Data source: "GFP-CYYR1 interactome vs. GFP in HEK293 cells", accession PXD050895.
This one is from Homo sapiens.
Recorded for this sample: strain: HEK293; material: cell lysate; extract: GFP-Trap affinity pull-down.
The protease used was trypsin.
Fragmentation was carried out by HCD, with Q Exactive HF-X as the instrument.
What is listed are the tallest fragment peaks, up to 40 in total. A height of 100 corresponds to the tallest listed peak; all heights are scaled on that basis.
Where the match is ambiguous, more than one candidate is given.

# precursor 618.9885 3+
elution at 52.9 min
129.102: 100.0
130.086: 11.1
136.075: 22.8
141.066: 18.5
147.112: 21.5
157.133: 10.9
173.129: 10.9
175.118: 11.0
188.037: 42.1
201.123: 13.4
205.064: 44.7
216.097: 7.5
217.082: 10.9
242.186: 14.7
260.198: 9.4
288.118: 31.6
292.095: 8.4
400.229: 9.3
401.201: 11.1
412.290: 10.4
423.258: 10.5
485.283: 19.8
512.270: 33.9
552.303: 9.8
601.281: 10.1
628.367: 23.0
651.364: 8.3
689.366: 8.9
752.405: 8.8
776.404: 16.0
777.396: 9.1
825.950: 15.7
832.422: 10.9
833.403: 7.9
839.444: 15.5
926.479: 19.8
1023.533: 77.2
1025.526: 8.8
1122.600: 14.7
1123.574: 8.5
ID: GM(+15.99)SEALKVPSSTVEYLK (confidence 0.99)
Mods: oxidation on M2
Theoretical neutral mass: 1853.9445 Da
Error: -0.4 ppm
Intensity explained: 75%
Bond coverage: 11 of 16
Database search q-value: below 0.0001
From protein: Mth938 domain-containing protein (AAMDC, Q9H7C9)
Residues: 70-86
Taxon: Homo sapiens
Measured neutral mass: 1853.944 Da
Order taken from the database: G1-M2, E4-K7, S11-T12
Peak annotations:
ion	m/z
y(1)-H2O	129.102
y(9)	1023.533
b(2)	205.064
y(9)^2+	512.270
SEA internal	288.118
imm(Y)	136.075
y(1)	147.112
y(8)	926.479
b(2)-CH4SO	141.066
y(15)^2+	825.950
y(7)	839.444
y(10)	1122.600
y(2)-H2O	242.186
TV internal	201.123
y(1)-NH3	130.086
SEAL internal	401.201
SE internal	217.082
TV-CO internal	173.129
b(8)	832.422
y(3)	423.258
ALKV internal	412.290
PSSTVE internal	601.281
y(4)	552.303
y(2)	260.198
b(3)	292.095
y(5)	651.364